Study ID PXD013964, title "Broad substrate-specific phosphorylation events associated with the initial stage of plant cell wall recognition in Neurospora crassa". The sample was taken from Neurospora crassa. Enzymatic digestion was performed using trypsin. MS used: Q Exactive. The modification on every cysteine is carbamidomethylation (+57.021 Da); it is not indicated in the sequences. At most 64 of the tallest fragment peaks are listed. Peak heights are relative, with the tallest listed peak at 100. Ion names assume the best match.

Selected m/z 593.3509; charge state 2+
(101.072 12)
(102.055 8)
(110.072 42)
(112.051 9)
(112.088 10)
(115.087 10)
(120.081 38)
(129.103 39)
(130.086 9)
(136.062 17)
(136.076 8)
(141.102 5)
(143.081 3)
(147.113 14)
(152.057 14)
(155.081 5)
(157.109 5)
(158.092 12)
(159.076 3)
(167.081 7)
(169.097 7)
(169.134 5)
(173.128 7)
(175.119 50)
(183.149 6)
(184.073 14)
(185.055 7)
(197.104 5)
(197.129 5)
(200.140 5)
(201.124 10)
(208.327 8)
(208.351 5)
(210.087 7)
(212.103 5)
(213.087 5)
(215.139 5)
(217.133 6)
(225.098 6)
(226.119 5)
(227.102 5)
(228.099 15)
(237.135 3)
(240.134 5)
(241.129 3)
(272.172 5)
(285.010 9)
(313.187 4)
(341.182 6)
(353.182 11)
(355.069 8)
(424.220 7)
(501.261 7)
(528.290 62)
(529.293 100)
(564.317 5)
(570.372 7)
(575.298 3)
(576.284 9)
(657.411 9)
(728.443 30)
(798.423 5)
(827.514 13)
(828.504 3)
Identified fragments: 175.119 is y1 +R, 570.372 is y5, 657.411 is y6 +S, 728.443 is y7 +A, 827.514 is y8 +V, 159.076 is b2 +GT, 529.293 is b6, 157.109 is y1-H2O, 158.092 is y1-NH3, 228.099 is b3-H2O, 341.182 is b4-H2O, 112.088 is immonium R-NH3
Likeliest peptide: GTSLVASPAVKR
P(correct): 99%
Alternatives: none found
Modifications: none
Theoretical neutral mass: 1184.6877 Da
Matched intensity: 34%
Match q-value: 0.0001
Protein: Small ribosomal subunit protein uS5 (NCU06047, Q7S503)
Residues: 185-196
Order not fixed by the main ion series: G1-T2, S3-L4, P8-K11